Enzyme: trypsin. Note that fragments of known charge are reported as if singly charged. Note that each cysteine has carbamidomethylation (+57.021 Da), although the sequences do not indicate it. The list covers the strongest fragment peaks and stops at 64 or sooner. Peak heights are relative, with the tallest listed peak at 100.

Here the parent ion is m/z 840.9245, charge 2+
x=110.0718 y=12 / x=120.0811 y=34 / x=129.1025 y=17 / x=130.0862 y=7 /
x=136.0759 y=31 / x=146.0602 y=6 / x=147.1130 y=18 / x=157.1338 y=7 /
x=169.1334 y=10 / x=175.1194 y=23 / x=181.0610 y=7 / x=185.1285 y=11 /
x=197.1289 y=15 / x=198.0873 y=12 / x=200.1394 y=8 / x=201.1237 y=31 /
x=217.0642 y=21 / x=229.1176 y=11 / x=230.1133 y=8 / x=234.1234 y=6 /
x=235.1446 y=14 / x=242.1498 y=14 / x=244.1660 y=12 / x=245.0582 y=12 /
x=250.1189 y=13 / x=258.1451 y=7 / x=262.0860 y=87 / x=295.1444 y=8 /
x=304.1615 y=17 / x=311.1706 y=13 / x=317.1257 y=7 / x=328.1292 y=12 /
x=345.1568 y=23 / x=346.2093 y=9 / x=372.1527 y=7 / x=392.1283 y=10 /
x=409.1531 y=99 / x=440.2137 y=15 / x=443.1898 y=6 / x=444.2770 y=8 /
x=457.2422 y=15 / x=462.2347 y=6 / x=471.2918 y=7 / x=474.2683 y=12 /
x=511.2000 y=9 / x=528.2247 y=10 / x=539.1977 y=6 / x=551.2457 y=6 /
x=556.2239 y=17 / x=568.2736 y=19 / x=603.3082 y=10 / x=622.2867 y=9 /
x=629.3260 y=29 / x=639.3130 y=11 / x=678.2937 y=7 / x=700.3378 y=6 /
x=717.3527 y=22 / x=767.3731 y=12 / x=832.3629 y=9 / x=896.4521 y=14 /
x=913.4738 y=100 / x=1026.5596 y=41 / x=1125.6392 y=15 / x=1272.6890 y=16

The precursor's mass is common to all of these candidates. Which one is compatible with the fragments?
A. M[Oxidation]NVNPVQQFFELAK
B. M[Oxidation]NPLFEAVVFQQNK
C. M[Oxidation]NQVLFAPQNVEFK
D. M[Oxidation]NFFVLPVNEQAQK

D, M[Oxidation]NFFVLPVNEQAQK.

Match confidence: near certain, 99%
Labelled peaks:
m/z 147.1130: y1
m/z 346.2093: y3
m/z 474.2683: y4
m/z 603.3082: y5
m/z 717.3527: y6
m/z 913.4738: y8
m/z 457.2422: y8(2+)
m/z 1026.5596: y9
m/z 1125.6392: y10
m/z 1272.6890: y11
m/z 262.0860: b2
m/z 409.1531: b3
m/z 556.2239: b4
m/z 129.1025: y1-H2O
m/z 130.0862: y1-NH3
m/z 258.1451: y2-NH3
m/z 896.4521: y8-NH3
m/z 198.0873: b2-CH4SO
m/z 245.0582: b2-NH3
m/z 345.1568: b3-CH4SO
m/z 392.1283: b3-NH3
m/z 539.1977: b4-NH3
m/z 528.2247: a4
m/z 169.1334: internal PV-CO
m/z 197.1289: internal PV
m/z 295.1444: internal FF
m/z 311.1706: internal PVN
m/z 372.1527: internal NEQ
m/z 440.2137: internal PVNE
m/z 443.1898: internal NEQA
m/z 568.2736: internal PVNEQ
m/z 639.3130: internal PVNEQA
m/z 120.0811: F immonium